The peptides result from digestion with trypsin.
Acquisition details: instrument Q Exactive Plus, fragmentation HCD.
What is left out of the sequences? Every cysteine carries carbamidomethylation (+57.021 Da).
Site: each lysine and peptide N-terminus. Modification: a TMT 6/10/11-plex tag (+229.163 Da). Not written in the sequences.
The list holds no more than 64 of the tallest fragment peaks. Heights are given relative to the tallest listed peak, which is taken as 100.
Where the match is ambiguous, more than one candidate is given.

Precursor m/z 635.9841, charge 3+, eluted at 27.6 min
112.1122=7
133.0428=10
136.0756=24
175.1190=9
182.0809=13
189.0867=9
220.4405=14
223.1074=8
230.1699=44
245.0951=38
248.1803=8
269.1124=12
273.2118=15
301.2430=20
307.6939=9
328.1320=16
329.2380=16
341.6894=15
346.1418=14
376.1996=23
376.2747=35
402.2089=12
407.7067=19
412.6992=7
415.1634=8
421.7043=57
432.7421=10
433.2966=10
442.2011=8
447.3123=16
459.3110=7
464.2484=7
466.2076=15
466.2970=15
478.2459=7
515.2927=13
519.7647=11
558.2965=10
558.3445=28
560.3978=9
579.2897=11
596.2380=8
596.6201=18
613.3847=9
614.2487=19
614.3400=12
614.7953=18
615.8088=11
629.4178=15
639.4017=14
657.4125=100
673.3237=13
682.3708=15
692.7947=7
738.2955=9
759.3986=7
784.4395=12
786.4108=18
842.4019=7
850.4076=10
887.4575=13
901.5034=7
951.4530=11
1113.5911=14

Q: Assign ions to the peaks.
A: {"b5^2": 421.70, "intact tag": 230.17, "a1": 301.24, "y8-CH4SO": 786.41, "b9^2": 614.80, "b1": 329.24, "b4^2": 341.69, "b2": 466.30, "b4": 682.37, "y4": 466.21, "y5-CH4SO": 515.29, "y9-CH4SO": 887.46, "y4-CH4SO": 402.21, "b7-H2O^2": 519.76, "y9": 951.45, "y5": 579.29, "C(cam) immonium": 133.04, "y8": 850.41, "y1": 175.12, "b5-H2O^2": 412.70, "b6^2": 478.25, "b5": 842.40}

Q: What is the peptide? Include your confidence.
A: VHSECLTGDVLGSM(+15.99)R
Posterior probability: 0.99

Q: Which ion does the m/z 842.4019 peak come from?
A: m/z 842.4019 is assigned as b5, that is, the first 5 residues (VHSEC), charge 1+.

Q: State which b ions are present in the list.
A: b1, b2, b4, b5, b6 and b9.

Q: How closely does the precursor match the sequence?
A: Compared with the calculated m/z (635.9835), the error amounts to +0.9 ppm.